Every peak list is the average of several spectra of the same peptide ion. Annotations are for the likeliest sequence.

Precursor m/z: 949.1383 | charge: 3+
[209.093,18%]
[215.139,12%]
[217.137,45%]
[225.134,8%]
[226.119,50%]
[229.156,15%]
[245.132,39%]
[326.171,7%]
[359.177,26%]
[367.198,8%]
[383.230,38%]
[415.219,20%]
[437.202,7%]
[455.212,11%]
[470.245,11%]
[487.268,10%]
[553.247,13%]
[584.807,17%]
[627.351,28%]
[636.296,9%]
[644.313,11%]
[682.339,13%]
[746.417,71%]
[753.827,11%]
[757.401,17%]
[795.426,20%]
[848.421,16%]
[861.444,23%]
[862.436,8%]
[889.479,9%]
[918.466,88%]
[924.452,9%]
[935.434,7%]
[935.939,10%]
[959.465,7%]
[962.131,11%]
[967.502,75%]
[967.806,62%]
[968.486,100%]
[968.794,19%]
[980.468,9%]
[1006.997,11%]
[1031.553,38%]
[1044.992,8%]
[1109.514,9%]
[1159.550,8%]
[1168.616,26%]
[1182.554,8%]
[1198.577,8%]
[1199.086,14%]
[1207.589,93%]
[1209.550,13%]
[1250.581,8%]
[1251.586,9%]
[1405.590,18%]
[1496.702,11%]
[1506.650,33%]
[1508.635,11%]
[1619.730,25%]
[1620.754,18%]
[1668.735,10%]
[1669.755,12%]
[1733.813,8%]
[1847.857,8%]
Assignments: y8 at 746.417, b2 at 245.132, b3 at 359.177, b4 at 487.268, b10 at 1168.616, b10 2+ at 584.807, b4-NH3 at 470.245, b8-NH3 at 924.452, a2 at 217.137
Candidate: MLNKPVEELNIITC(sulf)HLGNGGSVSAIR (60%)

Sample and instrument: This sample is of Escherichia coli origin. Note that fragmentation was by HCD.